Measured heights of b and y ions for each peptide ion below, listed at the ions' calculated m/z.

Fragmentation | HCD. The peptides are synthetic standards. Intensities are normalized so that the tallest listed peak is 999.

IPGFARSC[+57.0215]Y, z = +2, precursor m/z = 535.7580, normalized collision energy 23
* 182.081 → 11 <y1>
* 211.144 → 40 <b2>
* 268.166 → 7 <b3>
* 342.112 → 3 <y2>
* 402.179 → 2 <y6++>
* 415.234 → 11 <b4>
* 429.144 → 2 <y3>
* 430.690 → 8 <y7++>
* 445.221 → 16 <b8++>
* 479.216 → 999 <y8++>
* 486.271 → 3 <b5>
* 585.245 → 7 <y4>
* 642.372 → 3 <b6>
* 656.282 → 31 <y5>
* 729.404 → 1 <b7>
* 803.350 → 15 <y6>
* 860.372 → 126 <y7>
* 889.435 → 4 <b8>
* 957.425 → 93 <y8>

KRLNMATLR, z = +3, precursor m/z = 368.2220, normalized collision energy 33
* 175.119 → 800 <y1>
* 195.129 → 33 <y3++>
* 256.669 → 60 <b4++>
* 285.203 → 51 <b2>
* 288.203 → 305 <y2>
* 322.189 → 28 <b5++>
* 389.251 → 999 <y3>
* 398.287 → 102 <b3>
* 460.288 → 753 <y4>
* 487.782 → 139 <y8++>
* 512.330 → 222 <b4>
* 591.328 → 117 <y5>
* 705.371 → 33 <y6>

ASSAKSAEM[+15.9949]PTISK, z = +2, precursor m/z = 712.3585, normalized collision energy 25
* 147.113 → 206 <y1>
* 234.145 → 470 <y2>
* 317.146 → 253 <b4>
* 445.241 → 158 <b5>
* 545.329 → 404 <y5>
* 554.289 → 347 <y10++>
* 603.310 → 191 <b7>
* 633.324 → 243 <y12++>
* 692.365 → 192 <y6>
* 732.352 → 265 <b8>
* 879.388 → 357 <b9>
* 892.444 → 223 <y8>
* 979.477 → 999 <y9>
* 1107.571 → 171 <y10>
* 1190.572 → 288 <b12>